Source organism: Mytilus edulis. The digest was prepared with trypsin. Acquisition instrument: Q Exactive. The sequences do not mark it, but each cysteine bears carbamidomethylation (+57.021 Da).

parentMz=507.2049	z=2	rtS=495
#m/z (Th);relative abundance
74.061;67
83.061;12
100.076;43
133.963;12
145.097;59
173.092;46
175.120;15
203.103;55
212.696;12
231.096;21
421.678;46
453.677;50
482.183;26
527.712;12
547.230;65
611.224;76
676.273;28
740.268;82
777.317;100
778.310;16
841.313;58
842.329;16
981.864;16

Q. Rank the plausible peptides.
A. ATTEEM(+15.99)CR - 99%

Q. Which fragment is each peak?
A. [(74.061, "imm T"), (145.097, "a2"), (173.092, "b2"), (175.120, "y1"), (482.183, "y3"), (547.230, "y4-CH4SO"), (611.224, "y4"), (676.273, "y5-CH4SO"), (740.268, "y5"), (777.317, "y6-CH4SO"), (841.313, "y6")]

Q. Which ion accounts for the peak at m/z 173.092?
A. The peak at m/z 173.092 is assigned to b2, which represents the first 2 residues (AT), charge 1+.

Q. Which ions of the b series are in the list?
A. b2.

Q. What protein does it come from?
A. Eukaryotic translation initiation factor 3 subunit C (MEDL_54855, A0A8S3UKB2), residues 403 to 410 (shared; other genes: 1).